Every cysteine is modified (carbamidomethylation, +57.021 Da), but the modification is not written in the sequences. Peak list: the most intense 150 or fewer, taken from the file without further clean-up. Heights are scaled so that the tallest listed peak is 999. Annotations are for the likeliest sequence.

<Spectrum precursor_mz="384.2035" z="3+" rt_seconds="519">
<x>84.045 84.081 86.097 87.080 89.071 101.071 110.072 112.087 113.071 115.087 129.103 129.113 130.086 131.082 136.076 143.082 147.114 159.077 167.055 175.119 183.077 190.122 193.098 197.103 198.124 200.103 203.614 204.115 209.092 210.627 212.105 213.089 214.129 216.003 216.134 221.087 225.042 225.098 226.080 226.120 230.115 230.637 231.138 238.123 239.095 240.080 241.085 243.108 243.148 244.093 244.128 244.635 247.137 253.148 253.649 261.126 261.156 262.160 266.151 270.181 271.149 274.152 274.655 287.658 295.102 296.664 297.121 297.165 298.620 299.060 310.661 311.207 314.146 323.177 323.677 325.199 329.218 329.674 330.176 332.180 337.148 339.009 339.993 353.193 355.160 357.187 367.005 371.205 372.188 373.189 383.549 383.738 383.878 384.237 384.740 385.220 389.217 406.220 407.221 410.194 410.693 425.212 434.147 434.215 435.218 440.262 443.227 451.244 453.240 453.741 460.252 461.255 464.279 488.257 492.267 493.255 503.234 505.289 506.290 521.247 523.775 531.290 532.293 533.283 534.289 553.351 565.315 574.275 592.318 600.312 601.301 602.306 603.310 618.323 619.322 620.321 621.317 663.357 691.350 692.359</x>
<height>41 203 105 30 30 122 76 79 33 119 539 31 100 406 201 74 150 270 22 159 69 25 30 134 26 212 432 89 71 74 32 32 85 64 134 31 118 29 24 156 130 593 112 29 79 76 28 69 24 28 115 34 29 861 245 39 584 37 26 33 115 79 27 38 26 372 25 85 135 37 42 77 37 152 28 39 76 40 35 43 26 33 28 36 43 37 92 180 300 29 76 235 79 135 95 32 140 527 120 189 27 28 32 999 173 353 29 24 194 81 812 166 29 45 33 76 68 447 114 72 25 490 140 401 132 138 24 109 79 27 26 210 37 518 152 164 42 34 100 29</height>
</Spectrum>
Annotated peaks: 147.114: y1, 261.156: y2, 131.082: y2++, 389.217: y3, 460.252: y4, 531.290: y5, 266.151: y5++, 618.323: y6, 214.129: b2, 271.149: b3, 434.215: b4, 533.283: b5, 620.321: b6, 310.661: b6++, 691.350: b7, 129.103: y1-H2O, 130.086: y1-NH3, 243.148: y2-H2O, 244.128: y2-NH3, 371.205: y3-H2O, 372.188: y3-NH3, 443.227: y4-NH3, 600.312: y6-H2O, 601.301: y6-NH3, 197.103: b2-NH3, 602.306: b6-H2O, 406.220: a4, 505.289: a5, 592.318: a6, 663.357: a7, 212.105: int(SAA-H2O), 230.115: int(SAA), 314.146: int(AQN), 84.045: immonium Q-NH3, 84.081: immonium K-NH3, 101.071: immonium Q, 112.087: immonium R-NH3, 129.113: immonium R, 136.076: immonium Y, 262.160: y2 isotope, 373.189: y3-NH3 isotope, 407.221: a4 isotope, 435.218: b4 isotope, 461.255: y4 isotope, 506.290: a5 isotope, 532.293: y5 isotope, 534.289: b5 isotope, 603.310: b6-H2O isotope, 619.322: y6 isotope, 692.359: b7 isotope
Peptide call: GRGYVSAAQNK
Confidence: 0.99
PTMs: none
Matched intensity: 53%
Bond coverage: 9 of 10
Observed mass: 1149.589 Da

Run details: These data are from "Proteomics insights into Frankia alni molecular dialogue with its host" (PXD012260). The sample was sourced from Frankia alni ACN14a. Proteins were digested with trypsin. Tandem mass spectra were obtained on Q Exactive.